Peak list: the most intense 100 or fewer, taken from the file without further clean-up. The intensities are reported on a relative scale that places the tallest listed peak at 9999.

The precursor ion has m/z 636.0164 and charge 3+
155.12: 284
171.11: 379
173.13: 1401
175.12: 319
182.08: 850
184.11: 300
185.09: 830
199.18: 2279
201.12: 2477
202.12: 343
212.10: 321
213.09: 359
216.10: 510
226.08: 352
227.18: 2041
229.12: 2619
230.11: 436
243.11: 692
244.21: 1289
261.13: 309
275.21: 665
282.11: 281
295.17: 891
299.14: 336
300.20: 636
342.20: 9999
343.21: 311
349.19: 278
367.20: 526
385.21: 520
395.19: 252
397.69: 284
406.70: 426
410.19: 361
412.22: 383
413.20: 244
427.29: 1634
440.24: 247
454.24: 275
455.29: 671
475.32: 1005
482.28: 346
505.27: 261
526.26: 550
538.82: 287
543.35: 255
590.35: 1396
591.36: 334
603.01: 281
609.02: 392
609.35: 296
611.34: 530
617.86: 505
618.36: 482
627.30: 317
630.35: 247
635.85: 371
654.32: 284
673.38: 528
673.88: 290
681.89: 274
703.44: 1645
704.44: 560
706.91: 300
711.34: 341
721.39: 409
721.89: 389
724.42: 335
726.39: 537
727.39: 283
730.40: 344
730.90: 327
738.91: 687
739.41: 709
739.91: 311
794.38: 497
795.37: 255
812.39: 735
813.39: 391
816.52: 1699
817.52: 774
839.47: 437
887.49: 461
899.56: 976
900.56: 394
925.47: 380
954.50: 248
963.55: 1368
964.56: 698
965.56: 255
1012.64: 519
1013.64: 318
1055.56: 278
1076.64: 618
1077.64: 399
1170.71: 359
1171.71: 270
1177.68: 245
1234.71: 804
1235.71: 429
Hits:
  QTSINQGTLM[+15.9949]LLDSLKK: secure, 99%
Mods: oxidation on M10 | Chemical formula: C81H144N22O28S | Calculated monoisotopic mass: 1905.0241 Da | Precursor error: +1.7 ppm | Cleavages seen: 12 of 16 | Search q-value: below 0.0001 | Protein's organism: Entamoeba histolytica | Observed mass: 1905.027 Da
Peak identities: 202.12 (a2); 212.10 (b2-H2O); 213.09 (b2-NH3); 230.11 (b2); 275.21 (y2); 299.14 (b3-H2O); 342.20 (int(LLD)); 343.21 (int(LLD)+i); 412.22 (b4-H2O); 413.20 (b4-NH3); 475.32 (y4); 482.28 (y8²⁺); 526.26 (b5-H2O); 538.82 (y9²⁺); 590.35 (y5); 591.36 (y5+i); 617.86 (y11²⁺); 618.36 (y11²⁺+i); 654.32 (b6-H2O); 673.38 (y12-NH3²⁺); 673.88 (y12-NH3²⁺+i); 681.89 (y12²⁺); 703.44 (y6); 704.44 (y6+i); 706.91 (y13-CH4SO²⁺); 711.34 (b7-H2O); 730.40 (y13-NH3²⁺); 730.90 (y13-NH3²⁺+i); 738.91 (y13²⁺); 739.41 (y13²⁺+i); 739.91 (y13²⁺+2i); 812.39 (b8-H2O); 813.39 (b8-H2O+i); 816.52 (y7); 817.52 (y7+i); 899.56 (y8-CH4SO); 900.56 (y8-CH4SO+i); 925.47 (b9-H2O); 963.55 (y8); 964.56 (y8+i); 965.56 (y8+2i); 1012.64 (y9-CH4SO); 1013.64 (y9-CH4SO+i); 1076.64 (y9); 1077.64 (y9+i); 1170.71 (y11-CH4SO); 1171.71 (y11-CH4SO+i); 1177.68 (y10); 1234.71 (y11); 1235.71 (y11+i)

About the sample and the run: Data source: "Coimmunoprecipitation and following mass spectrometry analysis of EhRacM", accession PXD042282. The sample comes from Entamoeba histolytica HM-1:IMSS. The sample: strain: HM-1:IMSS; material: trophozoites; genotype: HA-EhRacM overexpression; treatment: DSP crosslinking; medium: BIS medium; extract: anti-HA co-immunoprecipitation eluate. Protease used: trypsin. Measured on Orbitrap Fusion Lumos.